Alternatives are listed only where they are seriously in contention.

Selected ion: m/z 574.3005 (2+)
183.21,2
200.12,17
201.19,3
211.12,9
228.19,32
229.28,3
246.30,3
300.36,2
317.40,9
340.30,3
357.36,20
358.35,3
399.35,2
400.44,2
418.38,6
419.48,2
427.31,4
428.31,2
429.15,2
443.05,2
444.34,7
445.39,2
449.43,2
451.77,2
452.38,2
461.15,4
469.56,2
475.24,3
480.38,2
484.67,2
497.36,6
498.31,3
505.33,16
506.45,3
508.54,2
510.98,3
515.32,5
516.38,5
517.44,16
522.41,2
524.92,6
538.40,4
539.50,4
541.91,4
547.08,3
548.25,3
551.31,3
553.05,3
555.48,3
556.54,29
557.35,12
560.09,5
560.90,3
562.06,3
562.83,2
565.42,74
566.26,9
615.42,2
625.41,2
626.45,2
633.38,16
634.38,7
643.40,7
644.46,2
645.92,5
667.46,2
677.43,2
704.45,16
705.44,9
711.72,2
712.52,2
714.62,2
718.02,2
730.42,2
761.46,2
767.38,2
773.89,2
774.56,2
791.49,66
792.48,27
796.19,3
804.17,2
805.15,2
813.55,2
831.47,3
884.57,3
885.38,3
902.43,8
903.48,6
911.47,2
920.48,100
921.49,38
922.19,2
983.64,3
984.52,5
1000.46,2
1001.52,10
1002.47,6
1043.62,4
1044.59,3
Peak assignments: a2 at 200.12, b2-NH3 at 211.12, b2 at 228.19, y2 at 246.30, y3 or y6++ at 317.40, b3-NH3 at 340.30, b3 at 357.36, b3 iso1 at 358.35, y4 at 418.38, y4 iso1 at 419.48, b4-NH3 at 427.31, b4 at 444.34, b4 iso1 at 445.39, b5-H2O at 497.36, y5 at 505.33, y5 iso1 at 506.45, b5 at 515.32, y10++ at 517.44, precursor-H2O++ at 565.42, y6 at 633.38, y6 iso1 at 634.38, b6 at 643.40, b6 iso1 at 644.46, y7 at 704.45, y7 iso1 at 705.44, b7 at 730.42, y8 at 791.49, y8 iso1 at 792.48, b8 at 831.47, b9-NH3 at 885.38, b9 at 902.43, y9 at 920.48, y9 iso1 at 921.49, b10-NH3 at 984.52, b10 at 1001.52, b10 iso1 at 1002.47
Suggested sequence: NLESAQSTAVK
Certainty: high
Mods: none
Chemical formula: C47H82N14O19
Cleavages seen: 10 of 10
Measured neutral mass: 1146.586 Da
Order not shown by the fragments: none

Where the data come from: Organisms in this study: Bathymodiolus thermophilus and Bathymodiolus azoricus. Proteins were digested with trypsin. Fragment tolerance: 0.5 m/z.